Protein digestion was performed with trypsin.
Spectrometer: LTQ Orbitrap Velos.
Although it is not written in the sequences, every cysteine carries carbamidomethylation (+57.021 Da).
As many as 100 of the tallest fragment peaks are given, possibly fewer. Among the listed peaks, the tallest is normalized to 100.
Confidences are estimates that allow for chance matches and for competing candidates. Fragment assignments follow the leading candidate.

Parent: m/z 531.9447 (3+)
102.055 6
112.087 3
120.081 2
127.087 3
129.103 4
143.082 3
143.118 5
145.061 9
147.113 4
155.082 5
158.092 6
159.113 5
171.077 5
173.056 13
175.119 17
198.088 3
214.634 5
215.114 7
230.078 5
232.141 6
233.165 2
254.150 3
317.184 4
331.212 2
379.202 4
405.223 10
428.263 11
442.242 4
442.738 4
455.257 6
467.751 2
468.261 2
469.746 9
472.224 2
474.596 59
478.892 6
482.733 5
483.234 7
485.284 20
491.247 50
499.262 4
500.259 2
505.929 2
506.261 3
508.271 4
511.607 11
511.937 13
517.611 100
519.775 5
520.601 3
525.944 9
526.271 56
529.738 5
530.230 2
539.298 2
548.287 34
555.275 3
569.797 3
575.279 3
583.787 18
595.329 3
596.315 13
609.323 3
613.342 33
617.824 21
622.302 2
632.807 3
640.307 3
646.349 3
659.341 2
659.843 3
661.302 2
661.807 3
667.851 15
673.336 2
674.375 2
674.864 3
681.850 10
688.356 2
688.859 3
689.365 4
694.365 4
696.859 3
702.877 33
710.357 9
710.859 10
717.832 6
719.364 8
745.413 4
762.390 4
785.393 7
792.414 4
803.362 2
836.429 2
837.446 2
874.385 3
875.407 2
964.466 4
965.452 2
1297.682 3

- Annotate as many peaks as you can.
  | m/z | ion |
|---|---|
| 175.12 | y1 |
| 232.14 | y2 |
| 331.21 | y3 |
| 428.26 | y4 |
| 214.63 | y4²⁺ |
| 485.28 | y5 |
| 613.34 | y6 |
| 785.39 | y8 |
| 519.78 | y10²⁺ |
| 548.29 | y11²⁺ |
| 474.60 | y14³⁺ |
| 173.06 | b1 |
| 230.08 | b2 |
| 499.26 | b4 |
| 405.22 | b7²⁺ |
| 491.25 | b9²⁺ |
| 555.28 | b10²⁺ |
| 583.79 | b11²⁺ |
| 681.85 | b13²⁺ |
| 710.36 | b14²⁺ |
| 158.09 | y1-NH3 |
| 215.11 | y2-NH3 |
| 468.26 | y5-NH3 |
| 596.32 | y6-NH3 |
| 617.82 | y12-NH3²⁺ |
| 702.88 | y14-NH3²⁺ |
| 792.41 | b7-NH3 |
| 964.47 | b9-NH3 |
| 482.73 | b9-NH3²⁺ |
| 575.28 | b11-NH3²⁺ |
| 673.34 | b13-NH3²⁺ |
| 145.06 | a1 |
| 525.94 | precursor-H2O³⁺ |
| 526.27 | precursor-NH3³⁺ |
| 127.09 | int GP-CO |
| 155.08 | int GP |
| 254.15 | int GPV |
| 102.06 | immonium E |
| 112.09 | immonium R-NH3 |
| 710.86 | b14²⁺+i |

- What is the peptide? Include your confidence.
  [Carbamyl]-EGIRGPRGDQGPVGR (highly likely)